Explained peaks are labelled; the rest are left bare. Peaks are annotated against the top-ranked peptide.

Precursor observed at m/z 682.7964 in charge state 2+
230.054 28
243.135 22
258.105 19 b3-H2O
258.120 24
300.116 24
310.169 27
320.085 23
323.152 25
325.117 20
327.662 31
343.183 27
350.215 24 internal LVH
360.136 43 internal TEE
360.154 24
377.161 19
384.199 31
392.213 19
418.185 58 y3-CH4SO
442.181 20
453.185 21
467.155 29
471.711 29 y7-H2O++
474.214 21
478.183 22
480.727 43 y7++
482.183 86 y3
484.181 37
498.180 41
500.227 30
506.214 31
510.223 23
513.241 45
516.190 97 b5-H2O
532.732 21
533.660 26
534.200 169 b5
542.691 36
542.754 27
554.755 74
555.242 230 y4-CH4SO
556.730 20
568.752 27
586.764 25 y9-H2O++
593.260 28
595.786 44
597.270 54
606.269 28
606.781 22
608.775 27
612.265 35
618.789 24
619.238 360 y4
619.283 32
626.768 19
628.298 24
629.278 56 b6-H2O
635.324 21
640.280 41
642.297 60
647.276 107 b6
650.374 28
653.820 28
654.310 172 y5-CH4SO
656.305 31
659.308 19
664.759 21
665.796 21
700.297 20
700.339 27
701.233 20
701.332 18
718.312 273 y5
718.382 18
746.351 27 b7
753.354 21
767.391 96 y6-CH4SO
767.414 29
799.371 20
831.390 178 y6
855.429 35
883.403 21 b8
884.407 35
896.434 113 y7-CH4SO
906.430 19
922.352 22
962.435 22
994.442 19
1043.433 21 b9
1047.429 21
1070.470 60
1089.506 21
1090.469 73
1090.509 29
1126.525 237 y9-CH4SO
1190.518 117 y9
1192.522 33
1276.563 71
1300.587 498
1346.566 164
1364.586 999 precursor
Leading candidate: SSTEELVHC[+57.0215]M[+15.9949]R, 99%
PTMs: carbamidomethylation on C9 and oxidation on M10
Monoisotopic mass: 1363.5860 Da
Precursor error: -5.7 ppm
Matched intensity: 56%
Precursor neutral mass: 1363.578 Da
Order not shown by the fragments: T3-E4, M10-R11

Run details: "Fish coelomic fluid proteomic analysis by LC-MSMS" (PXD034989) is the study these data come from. Digested with trypsin. Mass spectrometer: timsTOF Pro.